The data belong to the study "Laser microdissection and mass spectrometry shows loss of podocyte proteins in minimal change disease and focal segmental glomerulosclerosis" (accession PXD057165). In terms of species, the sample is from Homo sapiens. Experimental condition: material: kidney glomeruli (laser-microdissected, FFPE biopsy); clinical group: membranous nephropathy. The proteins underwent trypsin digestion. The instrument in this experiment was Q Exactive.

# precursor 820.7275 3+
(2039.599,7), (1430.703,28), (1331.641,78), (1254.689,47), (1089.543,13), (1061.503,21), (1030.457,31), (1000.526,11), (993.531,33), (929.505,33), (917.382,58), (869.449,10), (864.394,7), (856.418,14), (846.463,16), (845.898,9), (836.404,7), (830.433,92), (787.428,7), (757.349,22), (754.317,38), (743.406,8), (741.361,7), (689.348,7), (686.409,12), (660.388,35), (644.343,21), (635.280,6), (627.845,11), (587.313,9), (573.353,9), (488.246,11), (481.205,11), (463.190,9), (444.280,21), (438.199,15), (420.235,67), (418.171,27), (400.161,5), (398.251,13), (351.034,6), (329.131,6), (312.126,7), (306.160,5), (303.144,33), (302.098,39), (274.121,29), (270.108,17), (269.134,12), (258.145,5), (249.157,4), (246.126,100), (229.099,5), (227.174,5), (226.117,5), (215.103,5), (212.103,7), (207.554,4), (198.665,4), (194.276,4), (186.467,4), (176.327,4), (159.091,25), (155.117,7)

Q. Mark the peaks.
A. y2 = 303.144, y3 = 418.171, y5 = 644.343, y6 = 743.406, y7 = 830.433, y8 = 929.505, y9 = 1089.543, y12 = 1331.641, y13 = 1430.703, b2 = 274.121, b7 = 754.317, b8 = 917.382, b9 = 1030.457, y3-18 = 400.161, a2 = 246.126, internal-PN = 212.103, internal-LI = 227.174, internal-PGD = 270.108, internal-PGDPN = 481.205, internal-PNYL = 488.246, internal-PNYLV = 587.313

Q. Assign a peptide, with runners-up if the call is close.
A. C[+57.0215]LPGDPNYLVGANC[+57.0215]VSVLIDHF
Estimated confidence: 99%

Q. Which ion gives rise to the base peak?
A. m/z 246.126 is due to a2, that is, the first 2 residues (CL), charge 1+, minus CO.

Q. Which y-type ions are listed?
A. y2, y3, y5, y6, y7, y8, y9, y12 and y13.

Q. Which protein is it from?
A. Tight junction protein 1 (TJP1, Q07157), residues 1727 to 1748.